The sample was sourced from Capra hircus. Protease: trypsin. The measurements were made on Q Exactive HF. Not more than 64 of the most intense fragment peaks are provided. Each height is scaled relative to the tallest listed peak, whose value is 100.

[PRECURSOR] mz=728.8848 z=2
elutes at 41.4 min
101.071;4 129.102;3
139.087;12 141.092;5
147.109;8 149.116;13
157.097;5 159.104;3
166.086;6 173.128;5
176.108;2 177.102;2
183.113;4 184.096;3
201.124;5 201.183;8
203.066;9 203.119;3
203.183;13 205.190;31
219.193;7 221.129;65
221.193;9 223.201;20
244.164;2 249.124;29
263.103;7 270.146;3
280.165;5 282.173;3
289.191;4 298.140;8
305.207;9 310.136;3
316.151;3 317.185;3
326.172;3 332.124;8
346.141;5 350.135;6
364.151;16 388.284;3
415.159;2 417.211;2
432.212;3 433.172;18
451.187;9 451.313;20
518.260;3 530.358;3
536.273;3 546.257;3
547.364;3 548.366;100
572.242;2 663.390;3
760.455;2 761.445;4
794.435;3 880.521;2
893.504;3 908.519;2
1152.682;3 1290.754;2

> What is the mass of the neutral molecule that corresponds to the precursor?
1455.755 Da, i.e. (m/z − 1.00728) × 2.

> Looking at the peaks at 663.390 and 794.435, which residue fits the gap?
The interval measures 131.045 and matches methionine (M), residue mass 131.040.

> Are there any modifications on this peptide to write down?
Yes, the following: an iTRAQ 8-plex tag on K10.

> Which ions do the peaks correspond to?
y1 +K(itraq8) = 451.313, y2 +P = 548.366, y3 +D = 663.390, y4 +M = 794.435, y5 +V = 893.504, b2 +TF = 249.124, b3 +D = 364.151, b4 +S = 451.187, y2-H2O = 530.358, b3-H2O = 346.141, b4-H2O = 433.172, b5-H2O = 546.257, a2 = 221.129, internal SI-CO = 173.128, internal SI-H2O = 183.113, internal SI = 201.124, internal DS = 203.066, internal FD = 263.103, internal DSI-H2O = 298.140, internal DSI = 316.151, internal FDS-H2O = 332.124, internal FDS = 350.135

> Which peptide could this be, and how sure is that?
TFDSIVMDPK(itraq8) (99%)